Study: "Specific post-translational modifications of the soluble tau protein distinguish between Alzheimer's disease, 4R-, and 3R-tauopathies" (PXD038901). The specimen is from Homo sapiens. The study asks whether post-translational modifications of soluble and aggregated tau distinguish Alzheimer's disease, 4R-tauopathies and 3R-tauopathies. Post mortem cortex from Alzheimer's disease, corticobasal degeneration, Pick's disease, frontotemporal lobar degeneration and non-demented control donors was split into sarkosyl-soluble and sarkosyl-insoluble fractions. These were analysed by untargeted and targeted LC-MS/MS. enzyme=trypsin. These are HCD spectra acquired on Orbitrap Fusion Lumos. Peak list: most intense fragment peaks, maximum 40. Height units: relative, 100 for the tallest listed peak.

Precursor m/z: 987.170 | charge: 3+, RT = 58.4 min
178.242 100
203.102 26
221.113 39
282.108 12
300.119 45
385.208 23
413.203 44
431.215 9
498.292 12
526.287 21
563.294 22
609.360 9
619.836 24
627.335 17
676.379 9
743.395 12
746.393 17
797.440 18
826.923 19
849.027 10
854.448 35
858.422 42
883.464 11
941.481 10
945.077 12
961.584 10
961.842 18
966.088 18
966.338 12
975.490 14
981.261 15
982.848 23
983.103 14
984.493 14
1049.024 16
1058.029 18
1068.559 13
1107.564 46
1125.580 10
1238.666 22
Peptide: GHHVAQLDPLGILDADLDSFVPSDLITT
ID confidence: 90%
Cleavages seen: 13 of 27; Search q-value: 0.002; From protein: 2-oxoglutarate dehydrogenase-like, mitochondrial (OGDHL, Q9ULD0); Residues: 128-155; Species: Homo sapiens; Termini: one end was not made by the enzyme
Peaks accounted for: 203.102 is y2-H2O; 221.113 is y2; 282.108 is internal PSD-H2O; 300.119 is internal PSD; 413.203 is b4-H2O; 431.215 is b4; 526.287 is internal PSDLI; 563.294 is b11++; 609.360 is internal PLGILD; 619.836 is b12++; 627.335 is internal PSDLIT; 676.379 is b13++; 743.395 is b7; 746.393 is y7; 826.923 is b16++; 858.422 is b8; 883.464 is b17++; 975.490 is b19-H2O++; 984.493 is b19++; 1049.024 is b20-H2O++; 1058.029 is b20++; 1068.559 is b10; 1107.564 is b21++; 1125.580 is b11; 1238.666 is b12